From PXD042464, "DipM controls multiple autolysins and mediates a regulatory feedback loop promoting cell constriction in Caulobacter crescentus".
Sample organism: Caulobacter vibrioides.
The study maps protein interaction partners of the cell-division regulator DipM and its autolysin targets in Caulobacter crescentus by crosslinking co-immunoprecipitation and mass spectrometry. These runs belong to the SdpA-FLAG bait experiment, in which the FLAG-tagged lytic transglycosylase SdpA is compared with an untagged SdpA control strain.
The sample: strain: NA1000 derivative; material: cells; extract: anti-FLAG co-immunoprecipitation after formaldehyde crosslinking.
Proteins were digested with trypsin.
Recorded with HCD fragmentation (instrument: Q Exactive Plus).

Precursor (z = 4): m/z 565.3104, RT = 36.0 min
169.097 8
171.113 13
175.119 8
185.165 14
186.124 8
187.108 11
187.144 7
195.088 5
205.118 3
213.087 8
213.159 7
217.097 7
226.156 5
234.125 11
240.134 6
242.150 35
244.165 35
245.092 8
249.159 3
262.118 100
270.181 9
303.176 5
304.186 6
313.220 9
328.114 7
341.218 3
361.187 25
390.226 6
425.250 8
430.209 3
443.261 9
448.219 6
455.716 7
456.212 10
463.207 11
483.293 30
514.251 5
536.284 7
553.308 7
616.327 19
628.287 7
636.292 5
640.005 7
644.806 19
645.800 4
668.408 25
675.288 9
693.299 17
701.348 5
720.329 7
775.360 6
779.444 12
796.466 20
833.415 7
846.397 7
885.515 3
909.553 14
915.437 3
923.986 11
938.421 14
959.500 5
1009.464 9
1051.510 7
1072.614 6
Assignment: AGLVAPDDKTFAYIQGKPAAPK
Confidence in the match: 0.90
Formula: C104H164N26O30
Error: +0.8 ppm
Explained intensity: 38%
Source protein: 3-isopropylmalate dehydratase large subunit (leuC, B8GY66)
Location: 233-254
Protein's organism: Caulobacter vibrioides
Neutral mass: 2257.212 Da
Peak identities: [(244.17, "y2"), (242.15, "b3"), (483.29, "y5"), (668.41, "y7"), (796.47, "y8"), (616.33, "y17+++"), (909.55, "y9"), (779.44, "y8-NH3"), (923.99, "y17++"), (456.21, "PDDK internal"), (270.18, "GLV internal"), (313.22, "a4"), (640.01, "y18+++"), (328.11, "PDD internal"), (240.13, "PAA internal"), (1072.61, "y10"), (390.23, "y8-NH3++"), (959.50, "y18++"), (226.16, "y2-H2O"), (341.22, "b4")]